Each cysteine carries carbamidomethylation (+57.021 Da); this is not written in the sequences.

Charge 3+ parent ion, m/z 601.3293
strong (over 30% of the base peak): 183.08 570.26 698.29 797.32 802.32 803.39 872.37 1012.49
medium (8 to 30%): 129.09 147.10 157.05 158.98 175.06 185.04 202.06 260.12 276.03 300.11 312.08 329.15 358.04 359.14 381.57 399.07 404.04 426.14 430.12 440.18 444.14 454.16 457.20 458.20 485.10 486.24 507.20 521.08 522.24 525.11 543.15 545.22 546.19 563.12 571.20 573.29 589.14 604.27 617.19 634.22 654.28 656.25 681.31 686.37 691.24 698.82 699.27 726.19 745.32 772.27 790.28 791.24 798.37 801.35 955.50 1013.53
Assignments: 147.10 (y1), 158.98 (b2), 260.12 (y2), 359.14 (y3), 399.07 (b4-NH3), 444.14 (b8(2+)), 507.20 (y10(2+)), 545.22 (y5), 563.12 (b5), 691.24 (b6), 745.32 (y7), 772.27 (b7-H2O or b15(2+)), 790.28 (b7), 791.24 (b7 iso1), 802.32 (y8), 803.39 (y8 iso1), 1012.49 (y10), 1013.53 (y10 iso1)
ID: TGEQM(ox)KVPIGSLADVLK
Match probability: 99%
Modifications: oxidation on M5
Chemical formula: C78H136N20O26S
Monoisotopic mass: 1800.9655 Da
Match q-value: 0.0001
Source protein: Histidine--tRNA ligase (hisS, Q117Y8)
Residues the ladder does not order: T1-G2, E3-M5, S11-L12, A13-D14

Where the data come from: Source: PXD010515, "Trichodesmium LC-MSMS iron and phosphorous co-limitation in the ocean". organism=Trichodesmium erythraeum IMS101. Experimental condition: strain: IMS101. Proteins were subjected to digestion with trypsin. Data acquired on Orbitrap Fusion. The fragment scans are low resolution (about ±0.5 m/z).